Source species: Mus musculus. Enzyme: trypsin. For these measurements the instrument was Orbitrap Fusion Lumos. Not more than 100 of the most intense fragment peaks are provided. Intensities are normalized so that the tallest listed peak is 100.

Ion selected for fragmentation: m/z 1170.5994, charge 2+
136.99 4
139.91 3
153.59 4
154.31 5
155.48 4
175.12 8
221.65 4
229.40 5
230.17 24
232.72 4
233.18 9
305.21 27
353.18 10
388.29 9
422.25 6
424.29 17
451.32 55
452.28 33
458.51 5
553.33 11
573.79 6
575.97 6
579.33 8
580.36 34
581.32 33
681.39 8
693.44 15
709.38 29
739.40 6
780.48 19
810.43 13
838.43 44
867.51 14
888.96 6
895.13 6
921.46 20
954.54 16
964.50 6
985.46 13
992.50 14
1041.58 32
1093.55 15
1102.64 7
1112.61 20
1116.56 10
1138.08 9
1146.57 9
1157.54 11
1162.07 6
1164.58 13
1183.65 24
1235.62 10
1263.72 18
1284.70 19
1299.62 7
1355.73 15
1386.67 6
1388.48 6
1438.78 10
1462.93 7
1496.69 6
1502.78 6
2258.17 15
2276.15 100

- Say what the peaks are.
  - 305.21: intact tag
- 424.29: a1
- 451.32: y1
- 452.28: b1
- 553.33: a2
- 580.36: y2
- 581.32: b2
- 681.39: a3
- 693.44: y3
- 709.38: b3
- 780.48: y4
- 810.43: a4
- 838.43: b4
- 867.51: y5
- 921.46: b5-64
- 954.54: y6
- 985.46: b5
- 992.50: b6-64
- 1041.58: y7
- 1093.55: b7-64
- 1112.61: y8
- 1157.54: b7
- 1164.58: b8-64
- 1183.65: y9
- 1235.62: b9-64
- 1284.70: y10
- 1299.62: b9
- 1355.73: y11
- 1438.78: y12-64
- 1502.78: y12

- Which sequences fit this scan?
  {"[TMTpro]-FEQEM[Oxidation]ATAASSSSLEK[TMTpro]": "99%"}

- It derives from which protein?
  Actin, cytoplasmic 2 (Actg1, P63260), residues 223 to 238 (other genes whose proteins hold it: 1).

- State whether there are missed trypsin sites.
  No site was missed.